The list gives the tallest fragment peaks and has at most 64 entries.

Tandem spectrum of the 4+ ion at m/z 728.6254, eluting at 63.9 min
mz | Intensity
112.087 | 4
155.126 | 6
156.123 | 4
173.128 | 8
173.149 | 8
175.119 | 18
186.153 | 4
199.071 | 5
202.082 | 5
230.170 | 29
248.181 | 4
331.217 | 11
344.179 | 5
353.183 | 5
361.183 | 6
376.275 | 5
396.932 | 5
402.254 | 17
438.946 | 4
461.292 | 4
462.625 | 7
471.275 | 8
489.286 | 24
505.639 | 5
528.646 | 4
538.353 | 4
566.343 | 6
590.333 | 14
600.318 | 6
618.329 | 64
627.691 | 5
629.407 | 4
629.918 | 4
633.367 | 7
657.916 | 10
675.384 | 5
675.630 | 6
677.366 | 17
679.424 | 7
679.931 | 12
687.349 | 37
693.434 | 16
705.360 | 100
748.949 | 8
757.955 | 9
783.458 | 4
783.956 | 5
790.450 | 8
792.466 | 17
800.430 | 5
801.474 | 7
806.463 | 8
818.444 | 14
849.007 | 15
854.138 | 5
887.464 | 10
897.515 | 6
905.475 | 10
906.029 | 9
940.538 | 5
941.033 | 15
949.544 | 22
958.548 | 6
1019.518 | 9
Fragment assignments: y1 +R (175.119), y3 +GE (361.183), y5++ +K[TMT6plex]K[TMT6plex] (538.353), y6+++ +I (396.932), b1 +[TMT6plex]-T (331.217), b2 +A (402.254), b3 +S (489.286), b4 +E (618.329), b5 +S (705.360), b6 +I (818.444), b7 +S (905.475), b8 +N (1019.518), y7-H3PO4++ (629.407), y8-H3PO4++ (657.916), y9-H3PO4++ (693.434), y10-H3PO4++ (757.955), b3-H2O (471.275), b4-H2O (600.318), b5-H2O (687.349), b6-H2O (800.430), b7-H2O (887.464), a3 (461.292), a4 (590.333), a5 (677.366), a6 (790.450), SN internal (202.082), immonium R-NH3 (112.087), cleaved tag (230.170)
Possible identities:
1. [TMT6plex]-TASESISNLS[Phospho]EAGS[Phospho]IK[TMT6plex]K[TMT6plex]GER - 0.95
Modifications: a TMT 6/10/11-plex tag on the N-terminus, phosphorylation on S10, phosphorylation on S14, a TMT 6/10/11-plex tag on K16 and a TMT 6/10/11-plex tag on K17; Formula: C108[13C]12H208N29[15N]3O46P2; Intensity explained: 65%; Organism: Homo sapiens

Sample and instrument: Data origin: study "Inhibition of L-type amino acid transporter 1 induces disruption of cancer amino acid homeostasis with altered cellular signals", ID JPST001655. The biological source of the sample is Homo sapiens. Sample details: material: biliary tract cancer cells; strain: KKU-100; time: 15 min; extract: Fe(III)-IMAC phosphopeptide enrichment. Enzyme: trypsin. Mass spectrometer used: Q Exactive.